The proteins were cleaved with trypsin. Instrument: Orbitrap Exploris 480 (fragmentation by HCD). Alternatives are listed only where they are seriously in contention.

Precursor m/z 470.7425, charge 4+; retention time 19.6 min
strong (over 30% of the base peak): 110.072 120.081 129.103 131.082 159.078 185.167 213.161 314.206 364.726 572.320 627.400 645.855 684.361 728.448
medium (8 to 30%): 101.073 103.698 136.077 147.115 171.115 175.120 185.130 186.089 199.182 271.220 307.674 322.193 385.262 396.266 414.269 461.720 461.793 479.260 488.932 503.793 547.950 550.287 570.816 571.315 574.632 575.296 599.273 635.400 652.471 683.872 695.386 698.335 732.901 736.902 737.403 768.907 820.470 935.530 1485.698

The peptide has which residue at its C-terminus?
Residue: arginine (R).

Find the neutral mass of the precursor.
1878.941 Da, found by subtracting 1.00728 from the m/z and multiplying the difference by 4.

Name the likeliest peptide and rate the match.
SAGQM[Oxidation]VFHAHYHLIPR, almost certain

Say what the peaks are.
{"175.120": "y1", "385.262": "y3", "635.400": "y5", "935.530": "y7", "503.793": "y8 2+", "572.320": "y9 2+", "645.855": "y10 2+", "695.386": "y11 2+", "768.907": "y12 2+", "574.632": "y14 3+", "159.078": "b2", "736.902": "y12-CH4SO 2+", "131.082": "a2", "101.073": "imm(Q)", "110.072": "imm(H)", "120.081": "imm(F)", "136.077": "imm(Y)", "737.403": "y12-CH4SO 2+ M+1"}

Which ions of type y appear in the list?
y1, y3, y5, y7, y8, y9, y10, y11, y12 and y14.